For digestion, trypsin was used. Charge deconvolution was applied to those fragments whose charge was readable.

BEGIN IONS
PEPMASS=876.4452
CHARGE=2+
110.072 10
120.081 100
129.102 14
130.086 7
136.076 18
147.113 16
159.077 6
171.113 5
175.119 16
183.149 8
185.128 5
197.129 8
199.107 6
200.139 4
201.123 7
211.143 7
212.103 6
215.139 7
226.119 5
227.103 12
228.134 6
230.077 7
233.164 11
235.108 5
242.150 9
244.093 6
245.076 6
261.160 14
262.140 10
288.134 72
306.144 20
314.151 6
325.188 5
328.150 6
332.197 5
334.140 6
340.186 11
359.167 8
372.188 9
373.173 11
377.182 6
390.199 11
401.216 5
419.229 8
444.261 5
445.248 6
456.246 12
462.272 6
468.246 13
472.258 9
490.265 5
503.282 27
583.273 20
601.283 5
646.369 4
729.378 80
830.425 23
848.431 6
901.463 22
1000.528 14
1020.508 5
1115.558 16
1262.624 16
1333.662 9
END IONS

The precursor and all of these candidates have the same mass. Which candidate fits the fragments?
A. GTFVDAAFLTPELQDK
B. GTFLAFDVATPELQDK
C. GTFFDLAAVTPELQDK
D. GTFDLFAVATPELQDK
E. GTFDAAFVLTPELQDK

Answer: B

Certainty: confident
Identified fragments: 120.081 imm(F), 129.102 y1-H2O, 130.086 y1-NH3, 147.113 y1, 159.077 b2, 171.113 int. VA, 185.128 int. LA, 199.107 int. TP, 227.103 int. PE, 233.164 int. FL-CO, 242.150 int. LQ, 244.093 int. QD, 261.160 int. FL, 262.140 y2, 288.134 b3-H2O, 306.144 b3, 328.150 int. TPE, 332.197 int. FLA, 334.140 int. AFD, 340.186 int. PEL, 372.188 y3-H2O, 373.173 y3-NH3, 390.199 y3, 401.216 b4-H2O, 419.229 b4, 462.272 a5, 468.246 int. PELQ, 472.258 b5-H2O, 490.265 b5, 503.282 y4, 583.273 int. PELQD, 729.378 y6, 830.425 y7, 901.463 y8, 1000.528 y9, 1115.558 y10, 1262.624 y11, 1333.662 y12